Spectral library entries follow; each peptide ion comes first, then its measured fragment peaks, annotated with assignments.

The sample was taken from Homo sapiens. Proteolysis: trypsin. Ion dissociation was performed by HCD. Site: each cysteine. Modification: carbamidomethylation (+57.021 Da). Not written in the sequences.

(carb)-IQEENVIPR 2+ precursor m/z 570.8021
120.081/0.115
127.086/0.043
129.102/0.231 a1
130.086/0.048
131.118/0.035
136.076/0.113
142.086/0.040
145.060/0.052
147.113/0.065
157.097/0.097 b1
158.092/0.045 y1-NH3
169.097/0.034
173.055/0.089
173.128/0.037
175.119/0.260 y1
187.107/0.529
189.105/0.052
199.126/0.044
201.123/0.075
215.102/0.144
215.137/0.049
217.100/0.073
225.123/0.036
227.101/0.039
231.113/0.032
241.081/0.047
242.150/0.092
244.093/0.037 int(EN)
245.076/0.052
255.145/0.070 y2-NH3
258.108/0.067 int(QE)
268.129/0.046 b2-NH3
272.171/1.000 y2
285.155/0.077 b2
288.203/0.037
338.180/0.039
346.142/0.105
371.194/0.034
385.255/0.224 y3
414.197/0.051 b3
439.229/0.150
459.229/0.038
483.753/0.180 y8-H2O++
484.324/0.079 y4
488.247/0.041
552.314/0.133
583.234/0.065
598.367/0.175 y5
601.329/0.076
683.354/0.187
704.374/0.037
714.422/0.034
727.409/0.221 y6
756.351/0.054 b6
798.381/0.225
838.442/0.047 y7-H2O
839.434/0.034
843.459/0.032
856.451/0.432 y7
909.412/0.052
927.422/0.362
946.467/0.035
967.486/0.094 y8-NH3
984.509/0.123 y8
Certainty: confident, 99%

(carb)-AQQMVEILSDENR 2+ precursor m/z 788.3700
120.081/0.667
129.102/0.362
136.076/0.279
147.113/0.159
155.082/0.116
157.097/0.392
175.119/0.441 y1
199.180/0.190 int(IL-CO)
200.103/0.221
201.123/0.140 int(LS)
217.081/0.100
227.102/0.127
227.175/0.108 int(IL)
229.117/0.130 int(VE)
233.164/0.114
240.097/0.089
243.108/0.387 b2
243.133/0.083 int(EI)
257.070/0.082
257.124/0.252 int(QQ)
260.135/0.120
261.159/0.143
289.162/0.235 y2
302.150/0.152
304.165/0.478
326.233/0.146
328.161/0.313
371.167/0.846 b3
418.205/0.297 y3
444.281/0.085
459.201/0.083
470.208/0.087
502.207/0.605 b4
533.230/0.185 y4
546.256/0.098
555.256/0.154
566.295/0.155
601.277/0.238 b5
620.262/0.715 y5
656.260/0.087
730.304/0.114
733.346/0.578 y6
780.357/0.164
782.363/0.110
846.429/0.517 y7
849.383/0.091
883.417/0.202
914.522/0.095
921.383/0.098
957.459/0.145 y8-H2O
975.472/1.000 y8
977.486/0.112
1012.454/0.089
1074.540/0.686 y9
1076.561/0.114
1109.508/0.847
1155.646/0.135
1156.623/0.096
1205.585/0.483 y10
1212.691/0.092
1213.715/0.108
1316.620/0.096 y11-NH3
1333.645/0.149 y11
1334.652/0.152 y11 isotope
Certainty: confident, 99%